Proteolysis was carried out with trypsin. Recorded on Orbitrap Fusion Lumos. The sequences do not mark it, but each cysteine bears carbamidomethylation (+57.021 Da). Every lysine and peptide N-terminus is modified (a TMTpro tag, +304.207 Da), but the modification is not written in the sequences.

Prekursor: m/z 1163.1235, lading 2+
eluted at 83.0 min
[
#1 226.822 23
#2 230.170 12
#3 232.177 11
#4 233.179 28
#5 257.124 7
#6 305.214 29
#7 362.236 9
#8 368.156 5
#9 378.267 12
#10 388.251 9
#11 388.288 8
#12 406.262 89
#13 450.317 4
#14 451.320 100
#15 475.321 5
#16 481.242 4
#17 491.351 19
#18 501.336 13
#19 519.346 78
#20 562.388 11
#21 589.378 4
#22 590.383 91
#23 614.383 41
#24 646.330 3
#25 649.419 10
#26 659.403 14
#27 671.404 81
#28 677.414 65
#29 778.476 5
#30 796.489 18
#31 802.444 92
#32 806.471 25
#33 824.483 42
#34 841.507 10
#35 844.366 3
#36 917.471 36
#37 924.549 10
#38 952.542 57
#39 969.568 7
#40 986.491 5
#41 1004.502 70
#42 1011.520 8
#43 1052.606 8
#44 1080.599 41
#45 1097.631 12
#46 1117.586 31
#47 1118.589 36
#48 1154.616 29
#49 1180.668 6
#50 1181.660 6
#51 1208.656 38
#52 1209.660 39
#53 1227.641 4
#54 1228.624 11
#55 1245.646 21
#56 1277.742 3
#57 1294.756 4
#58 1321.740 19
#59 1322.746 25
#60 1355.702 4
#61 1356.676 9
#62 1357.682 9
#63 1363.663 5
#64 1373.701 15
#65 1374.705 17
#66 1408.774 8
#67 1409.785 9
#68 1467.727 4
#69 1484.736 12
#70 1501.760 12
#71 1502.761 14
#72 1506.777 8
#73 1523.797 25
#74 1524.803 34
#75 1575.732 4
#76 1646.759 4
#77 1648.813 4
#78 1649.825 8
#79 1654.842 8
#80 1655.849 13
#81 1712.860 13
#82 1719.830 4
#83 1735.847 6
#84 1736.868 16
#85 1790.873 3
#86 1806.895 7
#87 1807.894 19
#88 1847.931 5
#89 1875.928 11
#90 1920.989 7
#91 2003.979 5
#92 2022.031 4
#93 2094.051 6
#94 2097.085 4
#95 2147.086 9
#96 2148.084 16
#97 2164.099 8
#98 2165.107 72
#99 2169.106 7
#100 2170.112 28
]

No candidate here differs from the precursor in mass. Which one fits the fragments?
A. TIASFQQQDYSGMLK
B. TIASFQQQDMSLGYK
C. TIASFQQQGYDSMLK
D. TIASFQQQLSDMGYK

Candidate D. Matched ions (b and y): 16 for A, 19 for B, 16 for C and 24 for D.

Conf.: 0.99
Assigned peaks:
mz,ion
451.320,y1
614.383,y2
671.404,y3
802.444,y4
917.471,y5
1004.502,y6
1117.586,y7
1245.646,y8
1373.701,y9
1501.760,y10
1735.847,y12
1806.895,y13
406.262,b1
519.346,b2
590.383,b3
677.414,b4
824.483,b5
952.542,b6
1080.599,b7
1208.656,b8
1321.740,b9
1408.774,b10
1523.797,b11
1654.842,b12
986.491,y6-H2O
1227.641,y8-H2O
1228.624,y8-NH3
1355.702,y9-H2O
1356.676,y9-NH3
1484.736,y10-NH3
501.336,b2-H2O
659.403,b4-H2O
806.471,b5-H2O
1506.777,b11-NH3
378.267,a1
491.351,a2
562.388,a3
649.419,a4
796.489,a5
924.549,a6
1052.606,a7
1180.668,a8
1154.616,p-NH3 2+
257.124,int QQ
305.214,whole tag
1118.589,y7 isotope
1209.660,b8 isotope
1322.746,b9 isotope
1357.682,y9-NH3 isotope
1374.705,y9 isotope
1409.785,b10 isotope
1502.761,y10 isotope
1524.803,b11 isotope
1655.849,b12 isotope